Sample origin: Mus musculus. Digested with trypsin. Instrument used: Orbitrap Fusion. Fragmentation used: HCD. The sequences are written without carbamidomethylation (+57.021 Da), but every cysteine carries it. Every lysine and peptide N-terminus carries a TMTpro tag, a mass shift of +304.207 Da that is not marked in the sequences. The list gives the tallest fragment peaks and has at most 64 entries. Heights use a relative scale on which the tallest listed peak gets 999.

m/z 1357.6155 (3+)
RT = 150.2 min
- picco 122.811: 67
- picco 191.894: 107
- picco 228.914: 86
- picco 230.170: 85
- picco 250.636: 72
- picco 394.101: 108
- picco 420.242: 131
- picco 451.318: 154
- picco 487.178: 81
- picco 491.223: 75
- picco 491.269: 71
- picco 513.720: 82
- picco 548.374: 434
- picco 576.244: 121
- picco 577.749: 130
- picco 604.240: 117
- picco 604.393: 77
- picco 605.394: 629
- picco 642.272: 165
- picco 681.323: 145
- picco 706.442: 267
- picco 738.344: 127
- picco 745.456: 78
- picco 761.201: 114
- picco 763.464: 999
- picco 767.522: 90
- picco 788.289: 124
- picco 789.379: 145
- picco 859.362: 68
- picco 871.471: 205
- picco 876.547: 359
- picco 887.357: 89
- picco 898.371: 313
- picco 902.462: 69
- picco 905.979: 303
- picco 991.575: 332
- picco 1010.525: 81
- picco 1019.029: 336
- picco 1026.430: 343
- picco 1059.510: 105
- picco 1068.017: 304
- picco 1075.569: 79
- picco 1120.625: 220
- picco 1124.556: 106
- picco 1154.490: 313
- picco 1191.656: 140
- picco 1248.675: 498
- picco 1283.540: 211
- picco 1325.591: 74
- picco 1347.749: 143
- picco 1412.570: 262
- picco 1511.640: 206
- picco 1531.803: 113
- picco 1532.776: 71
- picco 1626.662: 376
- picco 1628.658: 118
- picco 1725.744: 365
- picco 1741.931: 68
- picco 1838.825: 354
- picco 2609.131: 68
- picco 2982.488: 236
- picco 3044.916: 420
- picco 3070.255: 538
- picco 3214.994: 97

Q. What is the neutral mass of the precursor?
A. Computed: 4069.825 Da. Method: (m/z − 1.00728) × 3.

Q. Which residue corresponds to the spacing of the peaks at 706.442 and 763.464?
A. They sit 57.022 apart, and that matches glycine (G) (residue mass 57.021).

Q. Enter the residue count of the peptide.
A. 31 residues.

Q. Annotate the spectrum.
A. 451.318 y1 +K, 548.374 y2 +P, 605.394 y3 +G, 706.442 y4 +T, 763.464 y5 +G, 876.547 y6 +I, 991.575 y7 +D, 1120.625 y8 +E, 1191.656 y9 +A, 1248.675 y10 +G, 1347.749 y11 +V, 420.242 b1 +D, 681.323 b3 +CT, 738.344 b4 +G, 898.371 b5 +C, 1026.430 b6 +Q, 1154.490 b7 +Q, 1283.540 b8 +E, 1412.570 b9 +E, 1511.640 b10 +V, 1626.662 b11 +D, 1725.744 b12 +V, 1838.825 b13 +L, 745.456 y5-H2O, 1531.803 y13-H3PO4, 1741.931 y15-H3PO4, 871.471 y15-H3PO4++, 1068.017 y18-H3PO4++, 1124.556 y19-H3PO4++, 394.101 internal PES(ph), 604.240 internal PES(ph)PL

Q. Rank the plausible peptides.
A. {"DCTGCQQEEVDVLPES(ph)PLS(ph)DVGAEDIGTGPK": "99%"}

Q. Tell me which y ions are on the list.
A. y1, y2, y3, y4, y5, y6, y7, y8, y9, y10 and y11.

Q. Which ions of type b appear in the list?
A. b1, b3, b4, b5, b6, b7, b8, b9, b10, b11, b12 and b13.

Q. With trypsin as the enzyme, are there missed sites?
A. There are none.